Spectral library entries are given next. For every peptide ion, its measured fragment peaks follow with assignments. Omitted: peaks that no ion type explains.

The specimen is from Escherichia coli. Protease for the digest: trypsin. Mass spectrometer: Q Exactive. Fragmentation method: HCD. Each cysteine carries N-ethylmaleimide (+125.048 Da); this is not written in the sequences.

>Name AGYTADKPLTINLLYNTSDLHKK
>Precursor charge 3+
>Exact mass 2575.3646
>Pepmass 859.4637
      m/z  Relative       ion
-----------------------------
   110.07       140 immonium H
   129.10       233   y1-H2O+
   136.08       999 immonium Y
   228.13       155 internal-IN
   266.16        77 internal-HK
   275.21        63       y2+
   292.13        72       b3+
   393.18       130       b4+
   412.27       171       y3+
   525.35        85       y4+
   727.41       170       y6+
   828.46       172       y7+
   942.51       260       y8+
  1000.50       144  b10-H2O+
  1018.52       182      b10+
  1019.52       200 b10+ isotope
  1105.57       599       y9+
  1131.61        61      b11+
  1218.65       182      y10+
  1245.64       169      b12+
Posterior probability: 0.99